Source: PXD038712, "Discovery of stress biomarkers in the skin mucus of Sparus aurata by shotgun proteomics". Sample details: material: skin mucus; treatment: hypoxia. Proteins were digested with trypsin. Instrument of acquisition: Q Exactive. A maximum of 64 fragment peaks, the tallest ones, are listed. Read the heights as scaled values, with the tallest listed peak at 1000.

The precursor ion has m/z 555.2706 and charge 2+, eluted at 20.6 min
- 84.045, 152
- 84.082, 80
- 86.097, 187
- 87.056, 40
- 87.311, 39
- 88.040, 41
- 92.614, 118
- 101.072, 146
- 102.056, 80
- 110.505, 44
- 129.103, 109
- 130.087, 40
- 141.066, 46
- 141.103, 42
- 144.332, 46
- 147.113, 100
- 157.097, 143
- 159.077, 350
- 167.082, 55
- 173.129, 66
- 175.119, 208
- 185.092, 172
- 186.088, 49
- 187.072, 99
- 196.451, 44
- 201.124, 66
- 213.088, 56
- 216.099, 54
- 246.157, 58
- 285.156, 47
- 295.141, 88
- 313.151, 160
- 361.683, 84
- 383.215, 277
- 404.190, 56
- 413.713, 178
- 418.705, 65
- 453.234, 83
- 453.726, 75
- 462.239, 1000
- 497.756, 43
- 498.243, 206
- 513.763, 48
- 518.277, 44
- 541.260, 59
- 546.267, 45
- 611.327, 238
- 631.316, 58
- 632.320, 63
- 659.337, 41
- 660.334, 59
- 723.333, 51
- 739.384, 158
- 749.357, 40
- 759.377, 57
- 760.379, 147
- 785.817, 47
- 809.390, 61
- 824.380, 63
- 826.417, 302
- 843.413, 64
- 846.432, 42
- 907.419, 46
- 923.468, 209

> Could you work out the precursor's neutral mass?
1108.527 Da; that is (m/z − 1.00728) times 2.

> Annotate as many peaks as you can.
175.12 y1 +R
246.16 y2 +A
383.22 y3 +H
498.24 y4 +D
611.33 y5 +L
739.38 y6 +Q
826.42 y7 +S
413.71 y7²⁺
923.47 y8 +P
462.24 y8²⁺
497.76 y9²⁺ +A
187.07 b2 +DA
361.68 y6-NH3²⁺
809.39 y7-NH3
453.23 y8-H2O²⁺
453.73 y8-NH3²⁺
88.04 a1
159.08 a2
546.27 prec-H2O²⁺
157.10 internal PS-CO
167.08 internal PS-H2O
185.09 internal PS
216.10 internal SQ
295.14 internal PSQ-H2O
313.15 internal PSQ
541.26 internal PSQLD
84.05 immonium Q-NH3
86.10 immonium L/I
101.07 immonium Q

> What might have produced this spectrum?
DAPSQLDHAR
Chance of being right: 0.99